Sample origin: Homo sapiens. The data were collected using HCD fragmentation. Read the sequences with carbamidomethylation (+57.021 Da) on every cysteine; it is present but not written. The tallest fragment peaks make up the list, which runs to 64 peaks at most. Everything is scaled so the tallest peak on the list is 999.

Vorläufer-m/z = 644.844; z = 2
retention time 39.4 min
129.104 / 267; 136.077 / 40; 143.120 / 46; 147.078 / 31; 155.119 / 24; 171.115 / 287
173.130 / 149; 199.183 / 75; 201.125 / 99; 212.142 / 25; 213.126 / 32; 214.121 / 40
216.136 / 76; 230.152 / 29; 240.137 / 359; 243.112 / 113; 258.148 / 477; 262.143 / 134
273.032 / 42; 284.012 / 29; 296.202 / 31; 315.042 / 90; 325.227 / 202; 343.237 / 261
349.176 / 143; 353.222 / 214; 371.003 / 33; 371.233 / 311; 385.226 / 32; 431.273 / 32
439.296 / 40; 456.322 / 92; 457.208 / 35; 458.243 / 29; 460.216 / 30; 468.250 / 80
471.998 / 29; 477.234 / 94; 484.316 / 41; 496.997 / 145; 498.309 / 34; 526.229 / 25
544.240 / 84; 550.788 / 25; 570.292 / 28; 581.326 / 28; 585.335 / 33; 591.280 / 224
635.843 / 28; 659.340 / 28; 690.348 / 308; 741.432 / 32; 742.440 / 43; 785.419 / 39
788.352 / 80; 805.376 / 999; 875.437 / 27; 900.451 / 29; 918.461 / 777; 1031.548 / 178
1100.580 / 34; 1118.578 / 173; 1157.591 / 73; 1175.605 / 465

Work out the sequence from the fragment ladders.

Neutral precursor mass: 1287.673 Da, from m/z 644.844 at charge 2+.

y ions in order from the C-terminus, measured from water plus a proton (19.018):
y2 262.143: +243.125 = a gap (could be D + K, or R + S, in either order)
y3 349.176: +87.033 = S
y4 477.234: +128.058 = Q
y5 591.280: +114.046 = N
y6 690.348: +99.068 = V
y7 805.376: +115.028 = D
y8 918.461: +113.085 = L/I
y9 1031.548: +113.087 = L/I
y10 1118.578: +87.030 = S
y11 1175.605: +57.027 = G
What remains between the final y ion and the whole peptide (MH+)? 113.08 = L/I

b ions: N-terminus first, starting mass one proton (1.007):
b2 171.115: +170.108 = a gap (could be A + V, or G + L/I, in either order)
b3 258.148: +87.033 = S
b4 371.233: +113.085 = L/I
b5 484.316: +113.083 = L/I

Putting the steps together: LGSLLDVNQS{243.125}. This is not a full sequence. L is written for L/I.

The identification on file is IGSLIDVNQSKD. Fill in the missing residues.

KD weighs 243.122, for the gap of 243.125.
Its calculated mass is 1287.667 Da, and the precursor gives 1287.673.

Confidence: firm, 99%
Fragment assignments: a2 = 143.120; b2 = 171.115; internal SL-CO = 173.130; internal SL = 201.125; internal VN = 214.121; internal SK = 216.136; a3 = 230.152; b3-H2O = 240.137; internal NQ = 243.112; b3 = 258.148; y2 = 262.143; a4 = 343.237; y3 = 349.176; b4-H2O = 353.222; b4 = 371.233; a5 = 456.322; internal DVNQ = 457.208; internal NQSK = 458.243; y4 = 477.234; b5 = 484.316; y10-H2O²⁺ = 550.788; y5 = 591.280; p-H2O²⁺ = 635.843; y6 = 690.348; y7-NH3 = 788.352; y7 = 805.376; y8-H2O = 900.451; y8 = 918.461; y9 = 1031.548; y10-H2O = 1100.580; y10 = 1118.578; y11-H2O = 1157.591; y11 = 1175.605